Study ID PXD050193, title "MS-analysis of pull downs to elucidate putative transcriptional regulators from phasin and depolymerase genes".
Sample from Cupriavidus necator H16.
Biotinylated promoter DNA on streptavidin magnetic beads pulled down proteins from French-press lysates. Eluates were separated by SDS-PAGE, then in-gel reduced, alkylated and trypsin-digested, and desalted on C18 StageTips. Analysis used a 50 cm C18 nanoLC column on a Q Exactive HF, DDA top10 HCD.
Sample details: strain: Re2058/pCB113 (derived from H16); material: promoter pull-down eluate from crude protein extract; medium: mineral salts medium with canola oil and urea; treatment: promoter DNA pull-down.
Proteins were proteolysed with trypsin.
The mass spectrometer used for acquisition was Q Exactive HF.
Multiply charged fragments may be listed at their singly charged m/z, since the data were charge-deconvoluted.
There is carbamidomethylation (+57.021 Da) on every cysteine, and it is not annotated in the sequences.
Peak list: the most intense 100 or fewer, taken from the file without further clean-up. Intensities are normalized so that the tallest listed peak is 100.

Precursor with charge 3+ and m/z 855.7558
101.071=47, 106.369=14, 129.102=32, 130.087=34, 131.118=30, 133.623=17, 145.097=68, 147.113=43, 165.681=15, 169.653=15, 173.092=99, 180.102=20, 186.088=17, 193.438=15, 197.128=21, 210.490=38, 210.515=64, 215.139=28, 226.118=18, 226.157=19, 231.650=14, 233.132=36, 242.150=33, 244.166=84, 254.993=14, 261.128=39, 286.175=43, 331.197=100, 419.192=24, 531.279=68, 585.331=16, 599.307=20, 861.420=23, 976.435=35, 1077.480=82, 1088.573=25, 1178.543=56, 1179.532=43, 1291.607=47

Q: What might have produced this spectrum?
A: TALQNAASVASLM(ox)LTTDCAVAESPK, 99%

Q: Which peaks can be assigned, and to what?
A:
y3: 331.197
b2: 173.092
y2: 244.166
y10: 1077.480
a2: 145.097
y5: 531.279
y11: 1178.543
immonium Q: 101.071
y12: 1291.607
b3: 286.175
y1: 147.113
int(LM(ox)): 261.128
int(LM(ox)-CO): 233.132
y9: 976.435
y1-NH3: 130.087
int(LQ): 242.150
y1-H2O: 129.102
int(LT): 215.139
int(ASLM(ox)): 419.192
y8: 861.420
int(LT-H2O): 197.128
b6: 599.307
y2-H2O: 226.157
int(NA): 186.088

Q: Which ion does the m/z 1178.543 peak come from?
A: m/z 1178.543 is y11: the last 11 residues (TTDCAVAESPK), charge 1+.

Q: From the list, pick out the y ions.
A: y1, y2, y3, y5, y8, y9, y10, y11 and y12.

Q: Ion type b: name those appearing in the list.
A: b2, b3 and b6.

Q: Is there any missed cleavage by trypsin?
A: No site was missed.